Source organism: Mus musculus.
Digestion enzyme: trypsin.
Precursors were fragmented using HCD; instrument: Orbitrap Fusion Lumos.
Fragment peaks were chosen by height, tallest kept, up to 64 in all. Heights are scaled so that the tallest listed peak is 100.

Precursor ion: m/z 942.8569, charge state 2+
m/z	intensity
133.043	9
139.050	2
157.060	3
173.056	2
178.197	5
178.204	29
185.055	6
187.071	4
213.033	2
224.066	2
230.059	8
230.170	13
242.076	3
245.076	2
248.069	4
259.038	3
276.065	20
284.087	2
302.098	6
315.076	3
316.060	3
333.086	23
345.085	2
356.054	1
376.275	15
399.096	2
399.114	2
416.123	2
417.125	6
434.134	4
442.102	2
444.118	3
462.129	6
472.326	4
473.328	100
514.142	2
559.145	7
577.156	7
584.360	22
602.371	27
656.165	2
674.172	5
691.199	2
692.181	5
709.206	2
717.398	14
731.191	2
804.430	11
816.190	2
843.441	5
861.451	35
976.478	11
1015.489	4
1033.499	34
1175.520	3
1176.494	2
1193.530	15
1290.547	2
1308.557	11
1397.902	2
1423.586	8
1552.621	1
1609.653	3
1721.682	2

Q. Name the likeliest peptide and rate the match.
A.
1. C(+57.02)DGEDDC(+57.02)GDGSDEPK(+229.16) | 0.99

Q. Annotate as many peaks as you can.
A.
133.043: a1
173.056: int(DG)
187.071: int(GE)
230.170: intact tag
245.076: int(ED)
248.069: a2
276.065: b2
284.087: int(DGE-H2O)
302.098: int(DGE)
315.076: b3-H2O
333.086: b3
376.275: y1
417.125: int(DGED)
434.134: a4
444.118: b4-H2O
462.129: b4
473.328: y2
559.145: b5-H2O
577.156: b5
584.360: y3-H2O
602.371: y3
674.172: b6-H2O
692.181: b6
717.398: y4
804.430: y5
843.441: y6-H2O
861.451: y6
976.478: y7
1015.489: y8-H2O
1033.499: y8
1175.520: y9-H2O
1176.494: y9-NH3
1193.530: y9
1290.547: y10-H2O
1308.557: y10
1423.586: y11
1552.621: y12
1609.653: y13

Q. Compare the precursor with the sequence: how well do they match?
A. The error is +0.2 ppm relative to the theoretical m/z of 942.8567.

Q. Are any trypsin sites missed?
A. It has none.

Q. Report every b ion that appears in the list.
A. b2, b3, b4, b5 and b6.

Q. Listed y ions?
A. y1, y2, y3, y4, y5, y6, y7, y8, y9, y10, y11, y12 and y13.